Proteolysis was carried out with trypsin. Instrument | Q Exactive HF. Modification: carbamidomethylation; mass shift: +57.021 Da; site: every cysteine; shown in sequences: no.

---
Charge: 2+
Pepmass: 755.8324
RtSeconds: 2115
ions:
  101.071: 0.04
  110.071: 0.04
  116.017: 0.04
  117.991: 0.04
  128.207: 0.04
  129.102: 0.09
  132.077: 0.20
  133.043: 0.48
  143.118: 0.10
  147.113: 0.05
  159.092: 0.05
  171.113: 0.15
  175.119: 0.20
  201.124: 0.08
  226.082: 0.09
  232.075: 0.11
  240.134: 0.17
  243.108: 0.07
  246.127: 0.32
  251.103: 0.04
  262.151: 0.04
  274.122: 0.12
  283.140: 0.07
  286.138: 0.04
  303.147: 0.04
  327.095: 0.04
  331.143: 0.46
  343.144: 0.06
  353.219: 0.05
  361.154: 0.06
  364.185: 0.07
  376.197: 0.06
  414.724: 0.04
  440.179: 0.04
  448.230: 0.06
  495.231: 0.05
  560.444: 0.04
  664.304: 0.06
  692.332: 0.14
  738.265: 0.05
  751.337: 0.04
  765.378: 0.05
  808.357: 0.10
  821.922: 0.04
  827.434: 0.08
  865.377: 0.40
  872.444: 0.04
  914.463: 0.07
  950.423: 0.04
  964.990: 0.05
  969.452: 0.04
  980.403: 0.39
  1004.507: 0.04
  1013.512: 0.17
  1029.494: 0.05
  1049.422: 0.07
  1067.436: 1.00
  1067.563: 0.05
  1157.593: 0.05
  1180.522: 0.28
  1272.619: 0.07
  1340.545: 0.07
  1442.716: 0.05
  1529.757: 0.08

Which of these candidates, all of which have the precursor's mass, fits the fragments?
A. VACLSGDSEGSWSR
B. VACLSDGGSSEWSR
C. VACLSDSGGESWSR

Answer: B, VACLSDGGSSEWSR. Compare the matched b and y ions: 10 for A, 13 for B and 11 for C.

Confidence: 0.99
Identified fragments: immonium C(cam) at 133.043 | a2 at 143.118 | immonium W at 159.092 | b2 at 171.113 | y1 at 175.119 | int. LS at 201.124 | int. AC at 232.075 | int. CL-CO at 246.127 | y2 at 262.151 | int. CL at 274.122 | a3 at 303.147 | b3 at 331.143 | int. CLS-H2O at 343.144 | int. CLS at 361.154 | y3 at 448.230 | y5 at 664.304 | y6 at 751.337 | y7 at 808.357 | y8 at 865.377 | y9 at 980.403 | y10-H2O at 1049.422 | y10 at 1067.436 | y11 at 1180.522 | y12 at 1340.545